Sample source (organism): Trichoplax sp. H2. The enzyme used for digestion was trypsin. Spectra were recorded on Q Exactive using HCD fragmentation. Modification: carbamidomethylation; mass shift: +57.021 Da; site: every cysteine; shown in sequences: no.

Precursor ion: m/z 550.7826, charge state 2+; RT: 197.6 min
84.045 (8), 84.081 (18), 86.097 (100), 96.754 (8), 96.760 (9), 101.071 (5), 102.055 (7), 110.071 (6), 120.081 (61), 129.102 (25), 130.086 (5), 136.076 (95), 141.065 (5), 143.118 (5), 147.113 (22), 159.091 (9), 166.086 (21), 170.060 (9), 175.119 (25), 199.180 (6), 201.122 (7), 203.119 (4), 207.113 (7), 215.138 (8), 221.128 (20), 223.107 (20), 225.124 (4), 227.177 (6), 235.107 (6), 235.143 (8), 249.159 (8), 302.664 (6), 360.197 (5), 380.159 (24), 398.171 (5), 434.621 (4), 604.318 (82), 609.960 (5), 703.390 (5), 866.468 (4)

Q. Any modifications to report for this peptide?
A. No modification to report.

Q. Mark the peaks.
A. 175.12 [y1] | 360.20 [y4] | 604.32 [y6] | 302.66 [y6²⁺] | 703.39 [y7] | 235.11 [b2] | 398.17 [b3] | 380.16 [b3-H2O] | 207.11 [a2] | 120.08 [F immonium] | 136.08 [Y immonium]

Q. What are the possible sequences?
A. FSYVPFGAGR [0.90]

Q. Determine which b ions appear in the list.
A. b2 and b3.

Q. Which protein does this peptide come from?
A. Lanosterol 14-alpha demethylase (TRIADDRAFT_22681, B3RQX0, Trichoplax adhaerens), residues 379 to 388.